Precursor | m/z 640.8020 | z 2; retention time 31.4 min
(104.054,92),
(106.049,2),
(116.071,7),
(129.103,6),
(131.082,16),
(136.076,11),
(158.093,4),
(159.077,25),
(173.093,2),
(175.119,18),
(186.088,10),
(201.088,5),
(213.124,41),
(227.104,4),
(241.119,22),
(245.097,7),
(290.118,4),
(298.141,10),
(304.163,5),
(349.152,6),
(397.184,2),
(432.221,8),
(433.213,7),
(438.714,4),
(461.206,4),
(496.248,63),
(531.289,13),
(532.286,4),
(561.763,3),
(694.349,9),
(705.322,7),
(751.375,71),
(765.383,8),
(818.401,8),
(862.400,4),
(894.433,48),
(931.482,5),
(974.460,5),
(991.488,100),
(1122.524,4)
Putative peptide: SAMPE[Methyl]GYVQER, good
Mods: methylation on E5 | Molecular formula: C54H85N15O19S | Explained intensity: 87% | Backbone bonds with an ion: 9 of 10 | Observed mass: 1279.589 Da
Peak assignments: 991.49: y8, 104.05: immonium M, 751.38: y6, 496.25: y8++, 894.43: y7, 213.12: int. PE[Methyl]-CO, 159.08: b2, 241.12: int. PE[Methyl], 175.12: y1, 131.08: a2, 531.29: y4, 136.08: immonium Y, 298.14: int. PE[Methyl]G, 694.35: y5, 432.22: y3, 304.16: y2, 974.46: y8-NH3, 201.09: int. E[Methyl]G, 461.21: int. PE[Methyl]GY, 438.71: y7-H2O++, 290.12: b3, 158.09: y1-NH3, 1122.52: y9, 561.76: y9++, 173.09: int. E[Methyl]G-CO

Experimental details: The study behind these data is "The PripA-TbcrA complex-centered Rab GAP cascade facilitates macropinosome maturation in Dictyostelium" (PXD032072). Biological source: Dictyostelium discoideum. Enzyme: trypsin. Precursors were fragmented using HCD; instrument: Q Exactive.